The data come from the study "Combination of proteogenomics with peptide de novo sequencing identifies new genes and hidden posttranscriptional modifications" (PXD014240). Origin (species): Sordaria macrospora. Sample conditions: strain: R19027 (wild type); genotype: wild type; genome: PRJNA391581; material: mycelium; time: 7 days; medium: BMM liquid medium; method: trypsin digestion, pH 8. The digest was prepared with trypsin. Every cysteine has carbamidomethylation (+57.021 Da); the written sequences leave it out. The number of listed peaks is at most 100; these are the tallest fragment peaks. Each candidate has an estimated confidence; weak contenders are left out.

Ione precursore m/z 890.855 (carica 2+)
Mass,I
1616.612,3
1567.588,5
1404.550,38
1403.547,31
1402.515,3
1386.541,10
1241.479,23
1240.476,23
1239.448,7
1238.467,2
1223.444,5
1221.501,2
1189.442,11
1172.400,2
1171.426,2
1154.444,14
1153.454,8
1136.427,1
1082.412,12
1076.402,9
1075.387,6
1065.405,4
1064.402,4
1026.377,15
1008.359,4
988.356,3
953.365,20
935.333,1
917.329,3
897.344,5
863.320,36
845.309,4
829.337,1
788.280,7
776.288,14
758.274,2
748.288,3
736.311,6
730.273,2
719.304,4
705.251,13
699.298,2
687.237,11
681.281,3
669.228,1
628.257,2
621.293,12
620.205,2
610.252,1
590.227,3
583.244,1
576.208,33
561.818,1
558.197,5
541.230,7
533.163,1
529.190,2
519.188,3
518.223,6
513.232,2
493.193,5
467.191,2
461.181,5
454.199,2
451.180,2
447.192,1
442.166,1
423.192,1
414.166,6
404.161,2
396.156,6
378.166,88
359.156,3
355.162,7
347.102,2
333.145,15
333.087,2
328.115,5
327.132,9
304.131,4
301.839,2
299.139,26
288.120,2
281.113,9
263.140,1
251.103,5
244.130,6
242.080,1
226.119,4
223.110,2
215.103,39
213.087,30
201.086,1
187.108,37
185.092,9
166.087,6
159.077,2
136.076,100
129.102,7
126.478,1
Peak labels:
- y_1 +F, 166.09
- y_2 +D, 281.11
- y_4 +DP, 493.19
- y_5 +K, 621.29
- y_6 +D, 736.31
- y_8 +GC, 953.37
- y_9 +E, 1082.41
- y_10 +A, 1153.45
- y_11 +S, 1240.48
- b_2 +DV, 215.10
- b_3 +Y, 378.17
- b_4 +Y, 541.23
- b_5 +S, 628.26
- b_6 +A, 699.30
- b_12, 1403.55
- y_9-H2O, 1064.40
- y_10-NH3, 1136.43
- y_11-NH3, 1223.44
- b_5-H2O, 610.25
- b_6-H2O, 681.28
- a_2, 187.11
- a_4, 513.23
- int SA, 159.08
- int DP-CO, 185.09
- int AE, 201.09
- int DP, 213.09
- int YS-CO, 223.11
- int DK, 244.13
- int YS, 251.10
- int VY, 263.14
- int SAE, 288.12
- int YY-CO, 299.14
- int YY, 327.13
- int DPD, 328.12
- int GCD, 333.09
- int EGC, 347.10
- int DKD, 359.16
- int YYS-H2O, 396.16
- int CDK, 404.16
- int YYS, 414.17
- int YSAE, 451.18
- int GCDK, 461.18
- int CDKD, 519.19
- immonium Y, 136.08
- y_9-H2O iso1, 1065.41
- y_11 iso1, 1241.48
- b_12 iso1, 1404.55
Top candidate: DVYYSAEGCDKDPDF - 0.99
Modified residues: only the fixed ones | Molecular formula: C77H105N17O30S | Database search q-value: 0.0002 | Protein: Uncharacterized protein (SMACR_05495, A0A8S8ZTU5) | Measured neutral mass: 1779.695 Da | Specificity: one end was not made by the enzyme